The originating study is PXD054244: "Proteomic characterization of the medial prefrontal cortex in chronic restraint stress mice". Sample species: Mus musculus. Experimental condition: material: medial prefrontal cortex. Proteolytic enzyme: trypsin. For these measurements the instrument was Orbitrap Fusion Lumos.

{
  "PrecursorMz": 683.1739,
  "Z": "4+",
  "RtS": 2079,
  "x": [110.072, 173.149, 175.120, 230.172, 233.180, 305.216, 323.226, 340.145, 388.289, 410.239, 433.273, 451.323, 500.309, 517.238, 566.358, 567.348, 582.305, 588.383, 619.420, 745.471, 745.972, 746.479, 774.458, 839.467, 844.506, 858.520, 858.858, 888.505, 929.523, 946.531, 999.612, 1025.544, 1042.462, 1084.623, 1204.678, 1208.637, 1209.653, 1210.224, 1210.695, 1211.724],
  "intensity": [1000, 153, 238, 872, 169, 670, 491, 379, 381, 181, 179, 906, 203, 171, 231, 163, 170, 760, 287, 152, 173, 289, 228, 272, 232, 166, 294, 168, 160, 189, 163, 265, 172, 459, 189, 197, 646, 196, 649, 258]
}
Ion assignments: 451.32 -> y1 | 588.38 -> y2 | 774.46 -> y3 | 888.51 -> y4 | 1084.62 -> y6 | 999.61 -> b3 | 500.31 -> b3++ | 110.07 -> immonium H | 305.22 -> cleaved tag
Rank 1: [TMTpro]-FK[TMTpro]DTIK[TMTpro]PVNWHK[TMTpro], 99%
Calculated monoisotopic mass: 2728.6535 Da
Cleavages seen: 6 of 11
Species: Mus musculus
Measured neutral mass: 2728.666 Da
Order not shown by the fragments: F1-D3, T4-K6, P7-V8